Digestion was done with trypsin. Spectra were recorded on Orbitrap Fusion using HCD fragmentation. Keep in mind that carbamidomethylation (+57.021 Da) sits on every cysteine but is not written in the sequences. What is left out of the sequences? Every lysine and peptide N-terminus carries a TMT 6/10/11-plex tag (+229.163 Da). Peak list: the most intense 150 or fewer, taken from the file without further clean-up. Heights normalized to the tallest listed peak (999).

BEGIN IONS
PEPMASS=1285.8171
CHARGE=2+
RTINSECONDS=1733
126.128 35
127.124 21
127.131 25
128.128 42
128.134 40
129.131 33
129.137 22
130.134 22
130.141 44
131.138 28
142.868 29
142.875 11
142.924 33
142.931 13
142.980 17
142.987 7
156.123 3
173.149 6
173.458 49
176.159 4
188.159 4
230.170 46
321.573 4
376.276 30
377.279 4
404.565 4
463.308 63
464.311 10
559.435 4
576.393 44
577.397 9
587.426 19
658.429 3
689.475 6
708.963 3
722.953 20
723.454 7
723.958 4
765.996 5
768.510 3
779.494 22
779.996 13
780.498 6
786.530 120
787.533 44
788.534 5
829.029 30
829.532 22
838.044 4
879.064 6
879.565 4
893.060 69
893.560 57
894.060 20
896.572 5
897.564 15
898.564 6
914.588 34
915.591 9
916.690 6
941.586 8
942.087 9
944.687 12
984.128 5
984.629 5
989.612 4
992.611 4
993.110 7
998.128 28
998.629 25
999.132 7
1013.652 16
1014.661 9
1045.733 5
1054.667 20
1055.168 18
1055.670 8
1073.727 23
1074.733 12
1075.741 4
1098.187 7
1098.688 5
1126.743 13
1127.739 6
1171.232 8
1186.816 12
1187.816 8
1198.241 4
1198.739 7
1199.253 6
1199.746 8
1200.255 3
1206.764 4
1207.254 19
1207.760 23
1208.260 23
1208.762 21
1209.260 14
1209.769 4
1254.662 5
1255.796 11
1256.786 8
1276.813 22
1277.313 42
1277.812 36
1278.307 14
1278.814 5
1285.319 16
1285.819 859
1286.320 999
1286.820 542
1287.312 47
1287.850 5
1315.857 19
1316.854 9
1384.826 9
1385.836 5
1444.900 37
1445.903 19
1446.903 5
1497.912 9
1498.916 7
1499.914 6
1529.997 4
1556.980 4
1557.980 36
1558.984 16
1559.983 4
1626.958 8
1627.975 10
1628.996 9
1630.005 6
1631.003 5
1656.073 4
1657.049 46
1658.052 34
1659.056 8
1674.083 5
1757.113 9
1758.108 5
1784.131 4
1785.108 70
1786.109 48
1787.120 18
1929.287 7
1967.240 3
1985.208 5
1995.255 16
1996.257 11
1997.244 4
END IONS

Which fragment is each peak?
y1: 376.276
y2: 463.308
y3: 576.393
y4: 689.475
y5: 786.530
y6: 914.588
y7: 1013.652
y8: 1126.743
y9: 1255.796
y10: 1384.826
y11: 1497.912
y12: 1626.958
y13++: 992.611
b1: 587.426
b2: 944.687
b3: 1073.727
b4: 1186.816
b5: 1315.857
b6: 1444.900
b7: 1557.980
b7++: 779.494
b8: 1657.049
b8++: 829.029
b9: 1785.108
b9++: 893.060
b10++: 941.586
b11: 1995.255
b11++: 998.128
b12++: 1054.667
b13++: 1098.187
y5-H2O: 768.510
y6-H2O: 896.572
y6-NH3: 897.564
b11-NH3++: 989.612
a1: 559.435
a2: 916.690
a3: 1045.733
a7: 1529.997
a9: 1757.113
precursor-H2O++: 1276.813
precursor-NH3++: 1277.313
precursor++: 1285.819
intact tag: 230.170
tag reporter: 126.128
tag reporter: 127.124
tag reporter: 127.131
tag reporter: 128.128
tag reporter: 128.134
tag reporter: 129.131
tag reporter: 129.137
tag reporter: 130.134
tag reporter: 130.141
tag reporter: 131.138
y1 isotope: 377.279
y2 isotope: 464.311
y3 isotope: 577.397
b7++ isotope: 779.996
b7++ 2nd isotope: 780.498
y5 isotope: 787.533
y5 2nd isotope: 788.534
b8++ isotope: 829.532
b9++ isotope: 893.560
b9++ 2nd isotope: 894.060
y6-NH3 isotope: 898.564
y6 isotope: 915.591
b10++ isotope: 942.087
y13++ isotope: 993.110
b11++ isotope: 998.629
b11++ 2nd isotope: 999.132
y7 isotope: 1014.661
b12++ isotope: 1055.168
b12++ 2nd isotope: 1055.670
b3 isotope: 1074.733
b3 2nd isotope: 1075.741
b13++ isotope: 1098.688
y8 isotope: 1127.739
b4 isotope: 1187.816
precursor-NH3++ isotope: 1277.812
precursor-NH3++ 2nd isotope: 1278.307
precursor-NH3++ 3rd isotope: 1278.814
precursor++ isotope: 1286.320
precursor++ 2nd isotope: 1286.820
precursor++ 3rd isotope: 1287.312
b5 isotope: 1316.854
y10 isotope: 1385.836
b6 isotope: 1445.903
b6 2nd isotope: 1446.903
y11 isotope: 1498.916
y11 2nd isotope: 1499.914
b7 isotope: 1558.984
b7 2nd isotope: 1559.983
y12 isotope: 1627.975
b8 isotope: 1658.052
b8 2nd isotope: 1659.056
a9 isotope: 1758.108
b9 isotope: 1786.109
b9 2nd isotope: 1787.120
b11 isotope: 1996.257
b11 2nd isotope: 1997.244

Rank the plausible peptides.
KKELEEIVQPIISK (very high)